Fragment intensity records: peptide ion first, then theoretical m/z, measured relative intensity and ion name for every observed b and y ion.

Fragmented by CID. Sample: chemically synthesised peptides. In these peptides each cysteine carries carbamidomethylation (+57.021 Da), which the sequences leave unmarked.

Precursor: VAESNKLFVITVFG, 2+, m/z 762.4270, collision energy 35
m=724.911 h=1000 <b13 2+>, m=1101.630 h=876 <b10>, m=651.377 h=660 <b12 2+>, m=601.843 h=461 <b11 2+>, m=988.546 h=295 <b9>,
m=423.224 h=271 <y4>, m=889.478 h=268 <b8>, m=536.308 h=263 <y5>, m=1301.746 h=180 <b12>, m=1202.678 h=132 <b11>,
m=629.325 h=131 <b6>, m=742.409 h=123 <b7>, m=635.376 h=122 <y6>, m=551.319 h=90 <b10 2+>, m=223.108 h=83 <y2>,
m=322.176 h=46 <y3>, m=569.337 h=35 <y10 2+>, m=782.445 h=35 <y7>, m=1137.667 h=27 <y10>, m=501.230 h=23 <b5>,
m=1023.624 h=18 <y9>, m=677.374 h=18 <y12 2+>, m=895.529 h=16 <y8>, m=712.893 h=14 <y13 2+>, m=300.155 h=13 <b3>,
m=494.777 h=11 <b9 2+>, m=512.315 h=7 <y9 2+>, m=1224.699 h=7 <y11>, m=445.243 h=7 <b8 2+>, m=371.708 h=3 <b7 2+>,
m=387.187 h=2 <b4>

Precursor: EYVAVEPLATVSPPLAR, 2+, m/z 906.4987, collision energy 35
m=1121.668 h=1000 <y11>, m=553.346 h=955 <y5>, m=640.378 h=750 <y6>, m=1250.710 h=521 <y12>, m=1259.652 h=452 <b12>,
m=691.330 h=359 <b6>, m=840.494 h=276 <y8>, m=562.287 h=180 <b5>, m=972.504 h=178 <b9>, m=739.446 h=135 <y7>,
m=1172.620 h=126 <b11>, m=1349.779 h=91 <y13>, m=463.219 h=80 <b4>, m=1073.551 h=75 <b10>, m=1420.816 h=58 <y14>,
m=760.446 h=49 <y15 2+>, m=392.182 h=41 <b3>, m=561.338 h=30 <y11 2+>, m=456.269 h=21 <y9 2+>, m=456.293 h=21 <y4>,
m=293.113 h=19 <b2>, m=1024.615 h=18 <y10>, m=625.859 h=17 <y12 2+>, m=1566.841 h=15 <b15>, m=710.912 h=11 <y14 2+>,
m=1637.879 h=9 <b16>, m=675.393 h=8 <y13 2+>, m=1356.705 h=7 <b13>, m=911.531 h=7 <y9>, m=788.383 h=6 <b7>,
m=359.240 h=5 <y3>, m=1519.884 h=3 <y15>, m=246.156 h=1 <y2>

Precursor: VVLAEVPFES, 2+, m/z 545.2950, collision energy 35
m=479.214 h=1000 <y4>, m=611.376 h=669 <b6>, m=512.308 h=556 <b5>, m=578.282 h=507 <y5>, m=984.540 h=128 <b9>,
m=855.497 h=99 <b8>, m=199.144 h=96 <b2>, m=891.446 h=50 <y8>, m=707.325 h=45 <y6>, m=778.362 h=44 <y7>,
m=235.092 h=35 <y2>, m=383.265 h=31 <b4>, m=312.228 h=26 <b3>, m=708.429 h=24 <b7>, m=382.161 h=15 <y3>,
m=990.514 h=3 <y9>

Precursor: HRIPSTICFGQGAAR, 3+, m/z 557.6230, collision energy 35
m=483.253 h=1000 <b8 2+>, m=706.363 h=564 <y7>, m=866.394 h=493 <y8>, m=403.238 h=490 <b7 2+>, m=649.327 h=299 <b11 2+>,
m=805.468 h=261 <b7>, m=374.215 h=243 <y4>, m=433.701 h=239 <y8 2+>, m=490.243 h=199 <y9 2+>, m=585.298 h=197 <b10 2+>,
m=502.273 h=176 <y5>, m=692.384 h=160 <b6>, m=632.809 h=100 <y12 2+>, m=346.696 h=98 <b6 2+>, m=748.875 h=97 <b14 2+>,
m=353.685 h=95 <y7 2+>, m=713.356 h=94 <b13 2+>, m=689.351 h=59 <y13 2+>, m=280.151 h=59 <y6 2+>, m=294.167 h=56 <b2>,
m=677.838 h=54 <b12 2+>, m=175.119 h=54 <y1>, m=407.251 h=53 <b3>, m=504.304 h=49 <b4>, m=767.401 h=48 <y14 2+>,
m=246.156 h=48 <y2>, m=317.193 h=47 <y3>, m=965.499 h=34 <b8>, m=979.478 h=21 <y9>, m=296.172 h=19 <b5 2+>,
m=1169.588 h=13 <b10>, m=591.336 h=10 <b5>, m=584.282 h=7 <y11 2+>, m=204.129 h=6 <b3 2+>, m=1112.567 h=6 <b9>,
m=1080.526 h=2 <y10>, m=1264.610 h=2 <y12>, m=1167.557 h=1 <y11>

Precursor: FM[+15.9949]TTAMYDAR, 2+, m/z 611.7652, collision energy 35
m=928.419 h=1000 <y8>, m=655.287 h=303 <y5>, m=726.324 h=297 <y6>, m=295.111 h=293 <b2>, m=827.372 h=282 <y7>,
m=246.156 h=227 <y2>, m=524.246 h=211 <y4>, m=977.374 h=138 <b8>, m=396.159 h=107 <b3>, m=568.244 h=76 <b5>,
m=361.183 h=72 <y3>, m=497.206 h=60 <b4>, m=538.231 h=50 <y9 2+>, m=699.284 h=49 <b6>, m=862.347 h=28 <b7>,
m=1048.411 h=11 <b9>, m=1075.455 h=10 <y9>, m=464.713 h=8 <y8 2+>, m=328.147 h=6 <y5 2+>, m=175.119 h=6 <y1>,
m=414.189 h=5 <y7 2+>

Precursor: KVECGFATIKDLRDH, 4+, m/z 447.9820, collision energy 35
m=270.648 h=1000 <y4 2+>, m=625.316 h=792 <b11 2+>, m=271.104 h=265 <y2>, m=499.275 h=130 <y8 2+>, m=534.793 h=120 <y9 2+>,
m=554.275 h=86 <y14 3+>, m=427.205 h=81 <y3>, m=156.077 h=71 <y1>, m=608.328 h=69 <y10 2+>, m=261.808 h=67 <y6 3+>,
m=574.265 h=53 <b5>, m=356.865 h=35 <y9 3+>, m=357.213 h=35 <b3>, m=721.334 h=27 <b6>, m=478.238 h=19 <y12 3+>,
m=716.854 h=18 <y12 2+>, m=540.289 h=17 <y4>, m=636.838 h=16 <y11 2+>, m=545.284 h=16 <b14 3+>, m=517.244 h=16 <b4>,
m=392.209 h=15 <y6 2+>, m=405.888 h=15 <y10 3+>, m=396.689 h=14 <b7 2+>, m=333.186 h=13 <y8 3+>, m=655.316 h=11 <y5>,
m=424.895 h=10 <y11 3+>, m=361.171 h=10 <b6 2+>, m=567.802 h=9 <b10 2+>, m=219.110 h=9 <y5 3+>, m=1006.503 h=9 <b9>,
m=781.375 h=8 <y13 2+>, m=893.419 h=8 <b8>, m=792.371 h=7 <b7>, m=896.495 h=6 <y7>, m=417.213 h=6 <b11 3+>,
m=783.411 h=6 <y6>, m=287.636 h=6 <b5 2+>, m=503.755 h=5 <b9 2+>, m=214.106 h=5 <y3 2+>, m=228.171 h=5 <b2>,
m=328.162 h=4 <y5 2+>, m=448.751 h=3 <y7 2+>, m=299.503 h=3 <y7 3+>, m=259.126 h=2 <b4 2+>, m=454.908 h=2 <b12 3+>,
m=136.055 h=2 <y2 2+>, m=179.110 h=1 <b3 2+>, m=143.073 h=1 <y3 3+>, m=997.543 h=1 <y8>, m=817.422 h=1 <b14 2+>,
m=447.213 h=1 <b8 2+>, m=1068.580 h=1 <y9>, m=1134.598 h=1 <b10>

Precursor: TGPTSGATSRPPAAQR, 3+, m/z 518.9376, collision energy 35
m=556.302 h=1000 <y11 2+>, m=698.868 h=887 <y14 2+>, m=507.254 h=883 <b11 2+>, m=599.818 h=710 <y12 2+>, m=650.342 h=518 <y13 2+>,
m=492.273 h=332 <y9 2+>, m=527.791 h=200 <y10 2+>, m=727.379 h=164 <y15 2+>, m=441.749 h=156 <y8 2+>, m=639.357 h=140 <y6>,
m=458.728 h=135 <b10 2+>, m=444.209 h=120 <b5>, m=501.230 h=89 <b6>, m=398.233 h=72 <y7 2+>, m=591.299 h=64 <b13 2+>,
m=320.182 h=50 <y6 2+>, m=357.177 h=48 <b4>, m=445.252 h=38 <y4>, m=159.076 h=37 <b2>, m=256.129 h=29 <b3>,
m=690.847 h=29 <b15 2+>, m=572.267 h=25 <b7>, m=542.305 h=21 <y5>, m=673.315 h=15 <b8>, m=916.448 h=10 <b10>,
m=760.347 h=9 <b9>, m=175.119 h=5 <y1>, m=374.215 h=4 <y3>, m=626.818 h=2 <b14 2+>, m=223.130 h=1 <y4 2+>,
m=882.490 h=1 <y8>

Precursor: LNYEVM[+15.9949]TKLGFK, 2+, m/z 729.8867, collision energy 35
m=616.323 h=1000 <y10 2+>, m=939.533 h=486 <y8>, m=673.345 h=420 <y11 2+>, m=840.465 h=420 <y7>, m=1068.576 h=349 <y9>,
m=693.429 h=347 <y6>, m=1231.639 h=267 <y10>, m=464.287 h=260 <y4>, m=351.203 h=180 <y3>, m=470.270 h=178 <y8 2+>,
m=1108.571 h=157 <b9>, m=592.382 h=149 <y5>, m=520.240 h=146 <b4>, m=583.300 h=123 <b10 2+>, m=1312.661 h=117 <b11>,
m=391.198 h=115 <b3>, m=228.134 h=111 <b2>, m=619.309 h=98 <b5>, m=1165.592 h=76 <b10>, m=995.487 h=72 <b8>,
m=656.834 h=68 <b11 2+>, m=294.181 h=67 <y2>, m=867.392 h=46 <b7>, m=766.344 h=40 <b6>, m=534.792 h=33 <y9 2+>,
m=420.736 h=26 <y7 2+>, m=554.789 h=23 <b9 2+>, m=347.218 h=12 <y6 2+>, m=498.247 h=6 <b8 2+>, m=1345.682 h=6 <y11>